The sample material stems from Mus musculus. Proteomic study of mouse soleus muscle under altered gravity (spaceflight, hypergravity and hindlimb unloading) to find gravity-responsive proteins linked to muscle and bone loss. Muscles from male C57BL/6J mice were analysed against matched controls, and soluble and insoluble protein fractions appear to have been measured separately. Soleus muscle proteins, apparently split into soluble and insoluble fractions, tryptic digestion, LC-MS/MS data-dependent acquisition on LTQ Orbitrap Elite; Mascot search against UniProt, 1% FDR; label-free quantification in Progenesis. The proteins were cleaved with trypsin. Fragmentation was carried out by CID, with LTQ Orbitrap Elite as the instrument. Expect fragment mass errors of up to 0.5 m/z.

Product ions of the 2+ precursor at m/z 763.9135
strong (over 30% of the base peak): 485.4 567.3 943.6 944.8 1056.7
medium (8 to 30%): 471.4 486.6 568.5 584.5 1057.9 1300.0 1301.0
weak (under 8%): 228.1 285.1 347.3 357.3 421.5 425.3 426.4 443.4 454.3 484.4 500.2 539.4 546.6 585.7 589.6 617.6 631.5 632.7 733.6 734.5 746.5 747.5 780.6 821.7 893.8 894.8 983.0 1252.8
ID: (+57.02)-GIGWLPLGSLEAEK
ID confidence: low
Ion assignments: 228.1 b_2, 285.1 b_3, 347.3 y_3, 443.4 a_4, 471.4 b_4, 584.5 b_5, 589.6 y_5, 733.6 y_7, 943.6 y_9, 944.8 y_9 M+1, 1056.7 y_10, 1300.0 y_12, 1301.0 y_12 M+1